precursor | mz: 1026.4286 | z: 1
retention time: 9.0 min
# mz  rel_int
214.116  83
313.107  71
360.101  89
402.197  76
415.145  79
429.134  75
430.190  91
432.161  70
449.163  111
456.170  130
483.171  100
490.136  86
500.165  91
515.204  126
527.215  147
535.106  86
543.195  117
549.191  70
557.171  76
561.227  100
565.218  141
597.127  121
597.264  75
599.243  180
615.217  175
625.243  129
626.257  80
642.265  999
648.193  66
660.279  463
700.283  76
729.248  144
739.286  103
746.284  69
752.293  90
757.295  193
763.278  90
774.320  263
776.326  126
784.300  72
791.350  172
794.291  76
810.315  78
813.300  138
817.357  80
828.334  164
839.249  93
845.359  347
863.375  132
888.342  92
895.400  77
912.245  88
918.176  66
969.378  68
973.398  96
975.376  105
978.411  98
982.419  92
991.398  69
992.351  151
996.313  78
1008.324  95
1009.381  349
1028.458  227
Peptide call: ETESNVNAY
Certainty: confident, 98%
Mods: none
Chemical formula: C42H63N11O19
Error: -8.6 ppm
Explained intensity: 37%
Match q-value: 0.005
Protein: Protein FAM204A (FAM204A, Q9H8W3)
Location: 57-65
Precursor neutral mass: 1025.421 Da
Fragment matches: 430.19 = int(ESNV), 543.20 = b5-H2O+, 561.23 = b5+, 642.27 = b6-H2O+, 660.28 = b6+, 757.30 = b7-NH3+, 774.32 = b7+, 817.36 = a8+, 828.33 = b8-NH3+, 845.36 = b8+, 1009.38 = precursor-NH3+

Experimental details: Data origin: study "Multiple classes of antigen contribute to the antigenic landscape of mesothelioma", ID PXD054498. Species sampled: Homo sapiens. Sample details: material: pleural effusion cells; clinical group: epithelioid malignant pleural mesothelioma; extract: HLA class I peptides (W6/32 immunoprecipitation). No protease was used to prepare these peptides. Spectra were acquired on Bruker Daltonics timsTOF series.